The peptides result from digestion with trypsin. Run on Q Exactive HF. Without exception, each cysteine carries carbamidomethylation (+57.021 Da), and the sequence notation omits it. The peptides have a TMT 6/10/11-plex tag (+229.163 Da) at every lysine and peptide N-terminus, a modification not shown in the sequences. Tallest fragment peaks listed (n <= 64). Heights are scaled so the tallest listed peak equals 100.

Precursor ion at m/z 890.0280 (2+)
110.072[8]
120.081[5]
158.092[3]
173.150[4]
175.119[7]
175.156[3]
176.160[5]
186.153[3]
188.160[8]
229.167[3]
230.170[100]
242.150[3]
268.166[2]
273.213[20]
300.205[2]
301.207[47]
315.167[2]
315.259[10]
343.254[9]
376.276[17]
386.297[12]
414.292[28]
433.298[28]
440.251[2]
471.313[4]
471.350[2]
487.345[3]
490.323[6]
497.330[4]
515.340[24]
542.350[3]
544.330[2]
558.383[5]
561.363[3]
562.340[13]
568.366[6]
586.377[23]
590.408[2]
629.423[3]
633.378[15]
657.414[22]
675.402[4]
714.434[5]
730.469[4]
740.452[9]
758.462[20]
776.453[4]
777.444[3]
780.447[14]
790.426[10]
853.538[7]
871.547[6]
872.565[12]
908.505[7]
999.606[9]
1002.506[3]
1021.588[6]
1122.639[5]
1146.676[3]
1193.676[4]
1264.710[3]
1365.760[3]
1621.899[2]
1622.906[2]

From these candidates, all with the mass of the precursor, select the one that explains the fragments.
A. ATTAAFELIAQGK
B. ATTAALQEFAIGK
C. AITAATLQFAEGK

AITAATLQFAEGK, choice C. Matched b and y ions per candidate: 4 for A, 5 for B and 20 for C.

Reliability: 99%
Fragment matches:
230.170  cleaved tag
301.207  b1
414.292  b2
433.298  y2
515.340  b3
586.377  b4
657.414  b5
273.213  a1
758.462  b6
376.276  y1
633.378  y4
780.447  y5
562.340  y3
386.297  a2
740.452  b6-H2O
999.606  b8
853.538  b7-H2O
908.505  y6
871.547  b7
1021.588  y7
568.366  b4-H2O
120.081  immonium F
558.383  a4
1122.639  y8
497.330  b3-H2O
1193.676  y9
730.469  a6
629.423  a5
487.345  a3
1264.710  y10
1365.760  y11
242.150  int. LQ
1146.676  b9
544.330  y3-H2O